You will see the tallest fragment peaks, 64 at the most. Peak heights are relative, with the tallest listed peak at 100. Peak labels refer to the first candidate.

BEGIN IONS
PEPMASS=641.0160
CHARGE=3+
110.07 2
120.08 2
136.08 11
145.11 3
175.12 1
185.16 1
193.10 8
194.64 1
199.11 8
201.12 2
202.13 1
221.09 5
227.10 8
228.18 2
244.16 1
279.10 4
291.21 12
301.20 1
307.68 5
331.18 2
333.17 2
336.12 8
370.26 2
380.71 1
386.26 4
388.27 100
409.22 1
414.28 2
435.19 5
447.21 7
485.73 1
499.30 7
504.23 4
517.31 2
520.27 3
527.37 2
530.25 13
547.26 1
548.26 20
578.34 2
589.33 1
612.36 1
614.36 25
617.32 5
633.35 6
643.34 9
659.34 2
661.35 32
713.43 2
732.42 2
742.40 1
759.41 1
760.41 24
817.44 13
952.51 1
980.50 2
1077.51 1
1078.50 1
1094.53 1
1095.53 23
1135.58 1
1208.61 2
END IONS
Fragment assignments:
291.21,y_1
388.27,y_2
194.64,y_2 2+
517.31,y_3
614.36,y_4
307.68,y_4 2+
713.43,y_5
202.13,b_1
333.17,b_2
447.21,b_3
548.26,b_4
661.35,b_5
760.41,b_6
817.44,b_7
980.50,b_8
1095.53,b_9
1208.61,b_10
370.26,y_2-H2O
499.30,y_3-H2O
530.25,b_4-H2O
643.34,b_5-H2O
742.40,b_6-H2O
1077.51,b_9-H2O
1078.50,b_9-NH3
520.27,a_4
633.35,a_5
732.42,a_6
952.51,a_8
193.10,internal-GY-CO
199.11,internal-PE-CO
221.09,internal-GY
227.10,internal-PE
279.10,internal-YD
336.12,internal-GYD
435.19,internal-VGYD
136.08,immonium Y
145.11,tag ion
Call: [+144.1021]-GMNTLVGYDLVPEPK[+144.1021]
Certainty: 99%
Error: -0.4 ppm
Explained intensity: 89%
Backbone bonds with an ion: 14 of 14
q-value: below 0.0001
Organism: Mus musculus
Neutral mass: 1920.026 Da

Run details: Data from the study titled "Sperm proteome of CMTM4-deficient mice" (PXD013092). Species of origin: Mus musculus. Recorded for this sample: material: sperm; itraq mix: Cmtm4 knockout and wild type. Enzymatic digestion was performed using trypsin. For these measurements the instrument was Q Exactive.